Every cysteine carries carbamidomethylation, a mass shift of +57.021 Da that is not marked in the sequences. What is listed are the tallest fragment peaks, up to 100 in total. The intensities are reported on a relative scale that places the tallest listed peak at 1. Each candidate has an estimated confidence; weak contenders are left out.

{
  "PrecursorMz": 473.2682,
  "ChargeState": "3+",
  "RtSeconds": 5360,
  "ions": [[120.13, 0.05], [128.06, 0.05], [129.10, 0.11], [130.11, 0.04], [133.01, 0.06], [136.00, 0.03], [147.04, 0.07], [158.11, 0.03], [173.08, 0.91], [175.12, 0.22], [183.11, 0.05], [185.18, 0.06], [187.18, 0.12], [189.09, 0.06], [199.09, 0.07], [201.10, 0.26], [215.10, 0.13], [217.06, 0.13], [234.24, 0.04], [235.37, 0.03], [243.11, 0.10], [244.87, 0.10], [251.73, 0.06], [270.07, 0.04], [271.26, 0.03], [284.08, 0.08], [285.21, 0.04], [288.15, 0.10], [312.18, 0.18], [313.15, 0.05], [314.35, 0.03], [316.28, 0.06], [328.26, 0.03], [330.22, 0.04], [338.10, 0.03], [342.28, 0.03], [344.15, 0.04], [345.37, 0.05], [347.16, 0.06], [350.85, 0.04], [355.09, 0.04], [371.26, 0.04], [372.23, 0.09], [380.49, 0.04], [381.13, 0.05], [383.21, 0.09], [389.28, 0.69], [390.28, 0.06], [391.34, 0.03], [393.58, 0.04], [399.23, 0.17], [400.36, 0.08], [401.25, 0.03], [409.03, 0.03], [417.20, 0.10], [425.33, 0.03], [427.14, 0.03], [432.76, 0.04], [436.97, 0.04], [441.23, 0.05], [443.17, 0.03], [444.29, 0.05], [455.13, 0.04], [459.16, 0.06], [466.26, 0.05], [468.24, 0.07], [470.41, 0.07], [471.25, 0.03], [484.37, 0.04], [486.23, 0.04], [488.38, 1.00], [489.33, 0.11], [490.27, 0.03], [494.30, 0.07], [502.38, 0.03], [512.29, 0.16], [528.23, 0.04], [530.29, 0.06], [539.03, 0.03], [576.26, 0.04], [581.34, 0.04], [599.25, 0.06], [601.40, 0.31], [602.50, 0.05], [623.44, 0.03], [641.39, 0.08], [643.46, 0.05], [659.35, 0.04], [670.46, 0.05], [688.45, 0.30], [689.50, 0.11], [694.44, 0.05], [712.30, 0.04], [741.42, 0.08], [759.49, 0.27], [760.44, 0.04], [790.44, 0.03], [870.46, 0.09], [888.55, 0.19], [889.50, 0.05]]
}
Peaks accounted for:
| m/z | ion |
|---|---|
| 173.08 | a2 |
| 175.12 | y1 |
| 183.11 | b2-H2O |
| 201.10 | b2 |
| 244.87 | y4^2 |
| 288.15 | y2 or a3 |
| 372.23 | y3-NH3 |
| 389.28 | y3 |
| 390.28 | y3 M+1 |
| 399.23 | b4-H2O |
| 417.20 | b4 |
| 488.38 | y4 |
| 489.33 | y4 M+1 |
| 512.29 | b5-H2O |
| 530.29 | b5 |
| 601.40 | y5 |
| 602.50 | y5 M+1 |
| 659.35 | b6 |
| 688.45 | y6 |
| 689.50 | y6 M+1 |
| 759.49 | y7 |
| 760.44 | y7 M+1 |
| 870.46 | y8-H2O |
| 888.55 | y8 |
| 889.50 | y8 M+1 |
Match: SIDTIEASLVTLR
Confidence in the match: 0.99
Molecular formula: C61H108N16O22 | Theoretical neutral mass: 1416.7824 Da | Error: +0.3 ppm | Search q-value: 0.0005 | Measured neutral mass: 1416.783 Da | Stretches of unproven order: S1-I2, D3-T4, T11-L12

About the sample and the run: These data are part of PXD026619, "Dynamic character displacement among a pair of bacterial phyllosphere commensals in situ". Species in the dataset: Rhizobium sp. Leaf68 and Sphingomonas sp. Leaf257. Proteolysis: trypsin. The spectra come from Orbitrap Fusion, and fragmentation was by HCD. MS2 resolution: low (0.5 m/z tolerance).